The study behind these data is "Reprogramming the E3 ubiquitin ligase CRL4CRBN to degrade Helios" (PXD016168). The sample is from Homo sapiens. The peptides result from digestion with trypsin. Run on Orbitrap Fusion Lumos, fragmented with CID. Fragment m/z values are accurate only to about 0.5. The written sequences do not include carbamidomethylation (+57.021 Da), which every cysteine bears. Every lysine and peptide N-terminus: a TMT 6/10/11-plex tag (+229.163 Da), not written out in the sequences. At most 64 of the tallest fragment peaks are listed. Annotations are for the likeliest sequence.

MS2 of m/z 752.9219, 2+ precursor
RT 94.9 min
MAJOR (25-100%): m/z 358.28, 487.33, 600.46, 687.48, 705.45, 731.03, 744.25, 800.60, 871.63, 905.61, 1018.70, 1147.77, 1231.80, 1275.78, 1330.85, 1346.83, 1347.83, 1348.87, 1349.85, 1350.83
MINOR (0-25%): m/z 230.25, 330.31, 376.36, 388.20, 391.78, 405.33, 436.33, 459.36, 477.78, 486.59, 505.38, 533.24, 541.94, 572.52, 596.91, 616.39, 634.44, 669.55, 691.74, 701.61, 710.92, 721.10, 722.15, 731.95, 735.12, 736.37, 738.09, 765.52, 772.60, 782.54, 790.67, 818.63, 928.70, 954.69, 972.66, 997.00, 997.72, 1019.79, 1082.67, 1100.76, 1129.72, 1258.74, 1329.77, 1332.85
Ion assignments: 405.33 is y3, 533.24 is y4, 634.44 is y5, 705.45 is y6, 818.63 is y7, 905.61 is y8, 1018.70 is y9, 1147.77 is y10, 358.28 is b1, 487.33 is b2, 600.46 is b3, 687.48 is b4, 800.60 is b5, 871.63 is b6, 972.66 is b7, 1100.76 is b8, 1231.80 is b9, 1330.85 is b10, 388.20 is y3-NH3, 616.39 is y5-H2O, 1129.72 is y10-H2O, 669.55 is b4-H2O, 782.54 is b5-H2O, 954.69 is b7-H2O, 1082.67 is b8-H2O, 330.31 is a1, 459.36 is a2, 572.52 is a3, 772.60 is a5, 744.25 is precursor-H2O^2+, 1019.79 is y9 isotope
Possible sequences:
  QQ(deam)ISLATQMVR, 0.98
Precursor mass error: +0.7 ppm
Cleavages seen: 10 of 10
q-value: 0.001
Taxon: Homo sapiens
Measured neutral mass: 1503.829 Da